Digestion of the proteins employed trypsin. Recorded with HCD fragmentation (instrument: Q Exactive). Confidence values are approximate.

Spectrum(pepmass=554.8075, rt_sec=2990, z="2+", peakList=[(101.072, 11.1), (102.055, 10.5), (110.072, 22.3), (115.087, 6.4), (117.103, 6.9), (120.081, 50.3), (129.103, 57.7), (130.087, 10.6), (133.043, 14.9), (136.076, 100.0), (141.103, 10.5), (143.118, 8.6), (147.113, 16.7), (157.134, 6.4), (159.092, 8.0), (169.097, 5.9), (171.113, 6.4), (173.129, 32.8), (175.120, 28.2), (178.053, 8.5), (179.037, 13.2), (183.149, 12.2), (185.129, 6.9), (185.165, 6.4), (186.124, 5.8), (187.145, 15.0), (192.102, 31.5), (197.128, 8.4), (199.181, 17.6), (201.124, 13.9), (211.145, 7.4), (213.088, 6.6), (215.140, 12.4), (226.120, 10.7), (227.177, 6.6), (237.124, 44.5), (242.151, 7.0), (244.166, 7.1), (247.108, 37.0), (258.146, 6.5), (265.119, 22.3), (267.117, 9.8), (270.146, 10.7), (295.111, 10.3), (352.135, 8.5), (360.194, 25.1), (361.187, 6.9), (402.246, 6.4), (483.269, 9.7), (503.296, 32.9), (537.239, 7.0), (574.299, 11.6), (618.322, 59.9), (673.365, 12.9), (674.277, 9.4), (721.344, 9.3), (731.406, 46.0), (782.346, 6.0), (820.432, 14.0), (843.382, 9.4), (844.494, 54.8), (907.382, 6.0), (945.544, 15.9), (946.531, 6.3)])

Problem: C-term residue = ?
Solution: Arginine (R)

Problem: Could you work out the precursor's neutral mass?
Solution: The value is 1107.600 Da, the product of (m/z − 1.00728) and 2.

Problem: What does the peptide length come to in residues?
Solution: Its length is 10 residues.

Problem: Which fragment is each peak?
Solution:
136.076  immonium Y
175.120  y1
187.145  TL-CO internal
197.128  TL-H2O internal
199.181  LI-CO internal
215.140  TL internal
227.177  LI internal
237.124  a2
247.108  b2-H2O
265.119  b2
360.194  b3-H2O
402.246  y4
503.296  y5
618.322  y6
731.406  y7
844.494  y8
945.544  y9

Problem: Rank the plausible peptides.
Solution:
  YTLIDTAGVR (near certain)

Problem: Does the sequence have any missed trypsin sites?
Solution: Zero missed sites.

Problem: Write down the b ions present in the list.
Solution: b2.

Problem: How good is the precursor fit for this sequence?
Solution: That is an error of +7.2 ppm, since the calculated m/z is 554.8035.